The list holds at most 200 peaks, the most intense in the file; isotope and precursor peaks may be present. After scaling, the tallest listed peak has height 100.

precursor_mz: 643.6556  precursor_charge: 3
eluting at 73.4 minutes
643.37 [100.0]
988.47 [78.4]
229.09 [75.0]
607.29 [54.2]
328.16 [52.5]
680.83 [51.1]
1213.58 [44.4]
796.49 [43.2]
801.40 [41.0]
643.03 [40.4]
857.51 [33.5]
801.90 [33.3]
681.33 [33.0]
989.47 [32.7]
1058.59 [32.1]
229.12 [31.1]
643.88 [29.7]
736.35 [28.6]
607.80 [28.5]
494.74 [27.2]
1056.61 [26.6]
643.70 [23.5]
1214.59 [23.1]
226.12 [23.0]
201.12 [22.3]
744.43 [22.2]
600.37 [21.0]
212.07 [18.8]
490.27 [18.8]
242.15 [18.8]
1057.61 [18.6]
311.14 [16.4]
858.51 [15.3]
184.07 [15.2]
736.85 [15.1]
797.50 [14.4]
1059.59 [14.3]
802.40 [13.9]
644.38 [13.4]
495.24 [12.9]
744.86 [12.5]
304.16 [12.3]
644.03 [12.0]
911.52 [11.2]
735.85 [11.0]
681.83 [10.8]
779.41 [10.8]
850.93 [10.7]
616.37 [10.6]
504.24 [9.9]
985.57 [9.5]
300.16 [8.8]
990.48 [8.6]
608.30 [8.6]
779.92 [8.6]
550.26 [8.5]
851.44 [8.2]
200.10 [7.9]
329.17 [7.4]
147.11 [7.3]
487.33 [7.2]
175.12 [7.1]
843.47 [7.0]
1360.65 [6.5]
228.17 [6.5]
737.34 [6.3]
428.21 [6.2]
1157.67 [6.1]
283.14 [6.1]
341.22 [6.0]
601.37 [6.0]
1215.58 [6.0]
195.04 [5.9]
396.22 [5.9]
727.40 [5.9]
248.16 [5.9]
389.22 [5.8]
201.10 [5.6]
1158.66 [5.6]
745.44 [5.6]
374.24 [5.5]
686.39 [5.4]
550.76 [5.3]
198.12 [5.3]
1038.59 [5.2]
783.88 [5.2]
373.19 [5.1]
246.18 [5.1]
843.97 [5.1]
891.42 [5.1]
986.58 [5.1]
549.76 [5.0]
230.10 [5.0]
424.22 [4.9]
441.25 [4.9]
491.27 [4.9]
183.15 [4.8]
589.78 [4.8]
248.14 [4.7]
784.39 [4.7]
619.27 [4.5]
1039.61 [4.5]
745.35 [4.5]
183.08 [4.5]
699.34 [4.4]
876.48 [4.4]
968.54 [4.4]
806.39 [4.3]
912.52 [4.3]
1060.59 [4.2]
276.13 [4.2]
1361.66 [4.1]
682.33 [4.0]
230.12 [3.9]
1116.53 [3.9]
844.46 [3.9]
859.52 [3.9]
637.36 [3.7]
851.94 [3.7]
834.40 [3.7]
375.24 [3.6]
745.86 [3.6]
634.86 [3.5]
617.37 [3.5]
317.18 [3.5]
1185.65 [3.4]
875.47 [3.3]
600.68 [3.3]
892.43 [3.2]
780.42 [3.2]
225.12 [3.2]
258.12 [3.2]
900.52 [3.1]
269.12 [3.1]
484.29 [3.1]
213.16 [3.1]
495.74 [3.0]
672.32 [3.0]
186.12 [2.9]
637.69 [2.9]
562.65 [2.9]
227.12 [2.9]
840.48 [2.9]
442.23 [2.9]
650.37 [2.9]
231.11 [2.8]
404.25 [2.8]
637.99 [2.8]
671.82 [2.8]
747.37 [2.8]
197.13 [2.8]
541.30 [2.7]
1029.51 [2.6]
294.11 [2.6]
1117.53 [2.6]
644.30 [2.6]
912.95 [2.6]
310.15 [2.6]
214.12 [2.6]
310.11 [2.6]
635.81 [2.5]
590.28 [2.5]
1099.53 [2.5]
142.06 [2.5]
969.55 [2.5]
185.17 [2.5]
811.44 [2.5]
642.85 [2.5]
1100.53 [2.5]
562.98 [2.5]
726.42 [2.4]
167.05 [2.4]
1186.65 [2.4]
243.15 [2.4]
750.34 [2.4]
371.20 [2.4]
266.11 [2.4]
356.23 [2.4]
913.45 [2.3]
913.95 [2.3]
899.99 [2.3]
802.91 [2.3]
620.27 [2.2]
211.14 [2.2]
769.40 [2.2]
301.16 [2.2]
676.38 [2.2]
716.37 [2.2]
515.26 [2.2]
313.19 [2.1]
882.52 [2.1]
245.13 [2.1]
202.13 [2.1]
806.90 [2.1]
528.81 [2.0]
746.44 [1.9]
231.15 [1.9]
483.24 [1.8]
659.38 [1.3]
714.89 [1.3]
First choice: NNVLQFPQPGSKDAEER, 0.99
Mods: none
Chemical formula: C82H129N25O29
Calculated monoisotopic mass: 1927.9388 Da
Precursor error: +3.2 ppm
Share of listed intensity explained: 51%
Observed mass: 1927.945 Da
Annotated peaks: 175.12 [y1+], 185.17 [int(VL-CO)], 186.12 [int(NV-CO)], 198.12 [int(PQ-CO)], 201.10 [a2+], 212.07 [b2-NH3+], 213.16 [int(VL)], 214.12 [int(NV)], 226.12 [int(PQ)], 227.12 [int(PQ) M+1], 229.09 [b2+], 230.10 [b2+ M+1], 242.15 [int(LQ)], 243.15 [int(LQ) M+1], 245.13 [int(FP)], 248.14 [int(QF-CO)], 276.13 [int(QF)], 283.14 [int(QPG)], 304.16 [y2+], 310.15 [b3-H2O+], 311.14 [b3-NH3+], 328.16 [b3+], 329.17 [b3+ M+1], 341.22 [int(VLQ)], 373.19 [int(QFP)], 389.22 [int(LQF)], 424.22 [b4-NH3+], 441.25 [b4+], 494.74 [y9++], 495.24 [y9++ M+1], 495.74 [y9++ M+2], 504.24 [y4+], 549.76 [y10-H2O++], 550.26 [y10-NH3++], 550.76 [y10-NH3++ M+1], 607.29 [y11++], 607.80 [y11++ M+1], 608.30 [y11++ M+2], 619.27 [y5+], 620.27 [y5+ M+1], 671.82 [y12-H2O++], 672.32 [y12-NH3++], 680.83 [y12++], 681.33 [y12++ M+1], 681.83 [y12++ M+2], 682.33 [y12++ M+3], 699.34 [b6-NH3+], 716.37 [b6+], 735.85 [y13-H2O++], 736.35 [y13-NH3++], 736.85 [y13-NH3++ M+1], 737.34 [y13-NH3++ M+2], 744.86 [y13++], 747.37 [y6+], 801.40 [y14++], 801.90 [y14++ M+1], 802.40 [y14++ M+2], 802.91 [y14++ M+3], 834.40 [y7+], 850.93 [y15++], 851.44 [y15++ M+1], 851.94 [y15++ M+2], 891.42 [y8+], 892.43 [y8+ M+1], 988.47 [y9+], 989.47 [y9+ M+1], 990.48 [y9+ M+2], 1116.53 [y10+], 1117.53 [y10+ M+1], 1213.58 [y11+], 1214.59 [y11+ M+1], 1215.58 [y11+ M+2], 1360.65 [y12+], 1361.66 [y12+ M+1]

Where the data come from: Origin (species): Homo sapiens. Sample details: strain: HEK293T; material: cells. The proteins were cleaved with trypsin. The spectra were recorded with HCD fragmentation.